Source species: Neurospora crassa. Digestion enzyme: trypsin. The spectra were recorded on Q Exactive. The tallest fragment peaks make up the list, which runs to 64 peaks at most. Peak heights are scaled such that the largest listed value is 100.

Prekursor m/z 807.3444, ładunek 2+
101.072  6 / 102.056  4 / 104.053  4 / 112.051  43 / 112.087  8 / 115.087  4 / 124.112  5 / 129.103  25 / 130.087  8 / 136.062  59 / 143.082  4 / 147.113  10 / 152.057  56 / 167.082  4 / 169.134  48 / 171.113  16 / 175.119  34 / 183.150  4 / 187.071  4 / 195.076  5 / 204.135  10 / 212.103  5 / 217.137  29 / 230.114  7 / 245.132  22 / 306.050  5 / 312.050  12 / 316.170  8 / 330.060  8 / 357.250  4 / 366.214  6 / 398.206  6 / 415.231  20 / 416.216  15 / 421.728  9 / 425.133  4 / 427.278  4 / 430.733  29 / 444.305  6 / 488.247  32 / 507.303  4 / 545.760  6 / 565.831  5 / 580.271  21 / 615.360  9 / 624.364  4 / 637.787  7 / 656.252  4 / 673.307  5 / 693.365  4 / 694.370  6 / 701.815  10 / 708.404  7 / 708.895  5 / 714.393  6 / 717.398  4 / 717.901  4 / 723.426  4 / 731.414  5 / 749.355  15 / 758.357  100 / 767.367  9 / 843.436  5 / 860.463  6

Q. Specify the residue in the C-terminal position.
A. Arginine, written R.

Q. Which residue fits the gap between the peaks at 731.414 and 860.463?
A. The observed gap, 129.049, agrees with the residue mass of glutamate (E), 129.043.

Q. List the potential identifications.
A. LGADS(ph)DDEGTEIRR (99%)

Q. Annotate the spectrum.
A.
- 175.119: y1 +R
- 444.305: y3 +IR
- 731.414: y6 +GTE
- 860.463: y7 +E
- 430.733: y7++
- 488.247: y8++ +D
- 545.760: y9++ +D
- 171.113: b2 +LG
- 427.278: y3-NH3
- 714.393: y6-NH3
- 843.436: y7-NH3
- 421.728: y7-H2O++
- 580.271: y10-H3PO4++
- 637.787: y11-H3PO4++
- 673.307: y12-H3PO4++
- 701.815: y13-H3PO4++
- 656.252: b7-H3PO4
- 758.357: parent-H3PO4++
- 102.056: imm(E)
- 112.087: imm(R-NH3)

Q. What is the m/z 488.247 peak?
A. The ion y8++ accounts for m/z 488.247: the last 8 residues (DEGTEIRR), charge 2+.

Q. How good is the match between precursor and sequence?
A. Against the calculated m/z of 807.3438, the error is +0.8 ppm.